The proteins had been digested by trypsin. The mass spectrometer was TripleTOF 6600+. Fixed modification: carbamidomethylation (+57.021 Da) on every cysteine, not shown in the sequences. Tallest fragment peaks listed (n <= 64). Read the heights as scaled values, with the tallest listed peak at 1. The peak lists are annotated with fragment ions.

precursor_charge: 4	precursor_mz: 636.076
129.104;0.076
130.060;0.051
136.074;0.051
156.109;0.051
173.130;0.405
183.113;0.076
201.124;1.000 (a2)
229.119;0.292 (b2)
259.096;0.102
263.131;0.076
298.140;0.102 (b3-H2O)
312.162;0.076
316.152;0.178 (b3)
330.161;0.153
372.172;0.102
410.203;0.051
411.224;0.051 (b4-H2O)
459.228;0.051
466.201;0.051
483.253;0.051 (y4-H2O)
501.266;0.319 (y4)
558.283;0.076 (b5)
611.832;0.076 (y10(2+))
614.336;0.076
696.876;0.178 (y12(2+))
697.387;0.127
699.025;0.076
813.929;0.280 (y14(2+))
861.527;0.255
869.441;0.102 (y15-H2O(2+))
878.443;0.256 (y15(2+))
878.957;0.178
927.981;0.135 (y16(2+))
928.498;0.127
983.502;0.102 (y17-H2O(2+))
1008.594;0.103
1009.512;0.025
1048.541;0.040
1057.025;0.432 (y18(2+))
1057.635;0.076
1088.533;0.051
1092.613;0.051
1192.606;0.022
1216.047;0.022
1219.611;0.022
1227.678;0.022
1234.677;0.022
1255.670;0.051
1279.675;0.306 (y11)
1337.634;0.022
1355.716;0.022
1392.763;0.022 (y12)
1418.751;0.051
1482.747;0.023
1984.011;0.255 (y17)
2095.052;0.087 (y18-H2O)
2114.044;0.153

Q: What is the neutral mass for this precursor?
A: A neutral mass of 2540.275 Da follows from (m/z − 1.00728) × 4.

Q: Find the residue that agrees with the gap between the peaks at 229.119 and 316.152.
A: That is a gap of 87.033, so it matches serine (S) (residue mass 87.032).

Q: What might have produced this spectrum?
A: DLSIEEVESFIGQTNKHLPQEK
Estimated confidence: secure

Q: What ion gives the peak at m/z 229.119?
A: The ion b2 gives the peak at m/z 229.119; it corresponds to the first 2 residues (DL), charge 1+.